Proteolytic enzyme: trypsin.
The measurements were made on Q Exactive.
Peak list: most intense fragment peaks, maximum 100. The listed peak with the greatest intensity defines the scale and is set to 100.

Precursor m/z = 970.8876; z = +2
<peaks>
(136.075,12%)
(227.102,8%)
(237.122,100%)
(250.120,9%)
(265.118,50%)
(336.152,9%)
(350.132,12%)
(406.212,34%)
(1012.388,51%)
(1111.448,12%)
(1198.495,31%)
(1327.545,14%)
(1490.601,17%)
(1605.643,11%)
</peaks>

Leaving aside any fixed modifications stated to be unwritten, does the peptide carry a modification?
No, none.

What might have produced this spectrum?
TYADYESVNECMEGVCK (99%)

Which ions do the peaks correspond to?
136.08 (imm Y), 237.12 (a2), 250.12 (y2), 265.12 (b2), 336.15 (b3), 350.13 (int YAD), 406.21 (y4), 1012.39 (y9), 1111.45 (y10), 1198.50 (y11), 1327.55 (y12), 1490.60 (y13), 1605.64 (y14)

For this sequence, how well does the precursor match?
Using the theoretical m/z of 970.8892, one obtains an error of -1.6 ppm.

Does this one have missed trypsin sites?
Missed sites: 0.